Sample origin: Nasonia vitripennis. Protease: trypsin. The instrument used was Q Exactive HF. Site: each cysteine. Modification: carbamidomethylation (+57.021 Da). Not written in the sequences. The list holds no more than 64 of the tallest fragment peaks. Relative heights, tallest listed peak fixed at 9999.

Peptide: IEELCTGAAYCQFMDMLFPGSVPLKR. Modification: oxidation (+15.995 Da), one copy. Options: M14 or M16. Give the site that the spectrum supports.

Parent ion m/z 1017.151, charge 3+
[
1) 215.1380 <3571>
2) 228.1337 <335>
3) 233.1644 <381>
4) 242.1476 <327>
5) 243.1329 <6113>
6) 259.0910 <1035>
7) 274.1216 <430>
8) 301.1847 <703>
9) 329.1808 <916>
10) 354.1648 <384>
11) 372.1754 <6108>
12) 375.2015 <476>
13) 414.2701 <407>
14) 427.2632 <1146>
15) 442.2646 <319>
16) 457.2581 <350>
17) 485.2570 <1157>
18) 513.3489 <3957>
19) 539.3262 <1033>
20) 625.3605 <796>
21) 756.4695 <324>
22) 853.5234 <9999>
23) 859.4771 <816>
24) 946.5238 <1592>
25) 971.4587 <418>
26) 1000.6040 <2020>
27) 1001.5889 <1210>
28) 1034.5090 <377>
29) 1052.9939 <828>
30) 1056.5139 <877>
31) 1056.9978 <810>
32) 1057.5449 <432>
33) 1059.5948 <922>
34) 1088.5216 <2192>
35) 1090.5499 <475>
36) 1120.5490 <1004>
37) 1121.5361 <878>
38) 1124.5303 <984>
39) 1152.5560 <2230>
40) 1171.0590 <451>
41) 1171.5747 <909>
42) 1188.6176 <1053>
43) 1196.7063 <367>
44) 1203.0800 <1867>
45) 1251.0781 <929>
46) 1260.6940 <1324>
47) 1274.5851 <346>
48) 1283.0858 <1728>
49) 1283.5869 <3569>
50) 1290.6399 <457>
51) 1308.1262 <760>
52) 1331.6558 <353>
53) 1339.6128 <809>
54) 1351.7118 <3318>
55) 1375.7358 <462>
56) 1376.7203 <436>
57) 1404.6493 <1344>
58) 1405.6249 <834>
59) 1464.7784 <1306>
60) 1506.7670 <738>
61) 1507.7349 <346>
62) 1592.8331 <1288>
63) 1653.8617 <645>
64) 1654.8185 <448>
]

The answer is M16, corresponding to IEELCTGAAYCQFMDM(+15.99)LFPGSVPLKR. The assignment to M16 agrees with y11 at 1260.6940 and y12 at 1375.7358, while the assignment to M14 does not.

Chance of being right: 0.99
Assigned peaks:
mz,ion
215.14,a2
243.13,b2
259.09,internal EE
274.12,internal LC
354.16,b3-H2O
372.18,b3
427.26,y8++
485.26,b4
513.35,y4
756.47,y7
853.52,y8
971.46,y16++
1000.60,y9
1052.99,y17++
1056.51,y18-CH4SO++
1088.52,y18++
1120.55,y20-CH4SO++
1152.56,y20++
1196.71,y11-CH4SO
1203.08,y21++
1260.69,y11
1274.59,y22-NH3++
1283.09,y22++
1283.59,y22++ 13C
1339.61,y23++
1375.74,y12
1506.77,y13
1653.86,y14
Probably co-isolated: GTGLIQIYELSSGEINLVK/2 at m/z 1017.56, with b4 329.18, b5 442.26, y10 1059.59, y12 1351.71